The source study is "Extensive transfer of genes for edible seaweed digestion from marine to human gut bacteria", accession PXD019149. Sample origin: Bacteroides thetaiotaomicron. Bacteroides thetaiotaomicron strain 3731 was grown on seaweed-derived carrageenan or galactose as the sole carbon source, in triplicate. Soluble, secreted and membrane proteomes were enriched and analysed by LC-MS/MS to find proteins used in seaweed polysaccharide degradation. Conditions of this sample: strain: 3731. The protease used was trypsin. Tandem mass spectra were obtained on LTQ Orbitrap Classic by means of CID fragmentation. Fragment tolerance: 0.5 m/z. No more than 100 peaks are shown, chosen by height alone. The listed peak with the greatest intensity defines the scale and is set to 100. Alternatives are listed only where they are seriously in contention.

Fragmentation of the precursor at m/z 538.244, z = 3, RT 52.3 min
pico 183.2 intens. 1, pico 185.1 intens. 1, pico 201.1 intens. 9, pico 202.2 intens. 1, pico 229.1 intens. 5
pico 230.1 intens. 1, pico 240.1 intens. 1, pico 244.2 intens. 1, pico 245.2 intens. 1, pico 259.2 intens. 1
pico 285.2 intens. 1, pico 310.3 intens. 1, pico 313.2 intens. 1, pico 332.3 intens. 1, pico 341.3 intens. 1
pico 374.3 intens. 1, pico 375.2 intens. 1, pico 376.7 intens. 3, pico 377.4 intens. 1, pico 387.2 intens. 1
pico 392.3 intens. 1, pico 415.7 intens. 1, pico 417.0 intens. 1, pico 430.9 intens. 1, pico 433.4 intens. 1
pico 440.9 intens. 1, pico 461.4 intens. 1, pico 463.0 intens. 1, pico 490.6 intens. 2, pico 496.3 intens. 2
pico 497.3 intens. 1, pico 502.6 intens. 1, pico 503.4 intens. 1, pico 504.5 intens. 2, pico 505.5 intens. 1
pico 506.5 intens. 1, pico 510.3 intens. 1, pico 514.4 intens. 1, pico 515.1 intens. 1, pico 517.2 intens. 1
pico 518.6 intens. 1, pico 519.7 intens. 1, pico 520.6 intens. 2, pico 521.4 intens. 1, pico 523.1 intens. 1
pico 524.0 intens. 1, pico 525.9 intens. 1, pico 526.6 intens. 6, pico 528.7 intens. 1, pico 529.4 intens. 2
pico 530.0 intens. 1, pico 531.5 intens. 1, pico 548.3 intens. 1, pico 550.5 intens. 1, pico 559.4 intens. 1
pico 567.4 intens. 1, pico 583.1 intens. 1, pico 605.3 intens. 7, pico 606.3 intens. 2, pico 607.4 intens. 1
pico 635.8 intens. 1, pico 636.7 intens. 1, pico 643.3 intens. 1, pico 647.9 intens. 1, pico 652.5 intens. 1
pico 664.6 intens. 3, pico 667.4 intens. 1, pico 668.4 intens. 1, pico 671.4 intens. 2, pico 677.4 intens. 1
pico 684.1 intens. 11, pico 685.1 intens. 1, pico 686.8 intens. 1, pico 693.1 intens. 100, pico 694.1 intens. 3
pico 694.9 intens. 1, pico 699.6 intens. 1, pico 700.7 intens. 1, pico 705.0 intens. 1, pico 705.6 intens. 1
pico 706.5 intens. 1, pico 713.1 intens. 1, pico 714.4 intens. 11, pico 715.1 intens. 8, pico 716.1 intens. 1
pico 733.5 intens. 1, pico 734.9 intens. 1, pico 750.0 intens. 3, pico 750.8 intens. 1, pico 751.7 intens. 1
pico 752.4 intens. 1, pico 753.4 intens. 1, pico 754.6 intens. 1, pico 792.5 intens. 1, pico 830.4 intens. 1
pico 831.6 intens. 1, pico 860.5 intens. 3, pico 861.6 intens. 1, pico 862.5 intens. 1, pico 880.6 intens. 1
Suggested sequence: DIGYHFPDTAGEYK - 60%
Annotated peaks: 201.1 (a2), 229.1 (b2), 664.6 (y11^2), 684.1 (y12-18^2 or y12-17^2), 693.1 (y12^2), 715.1 (b6-18), 716.1 (b6-18 isotope)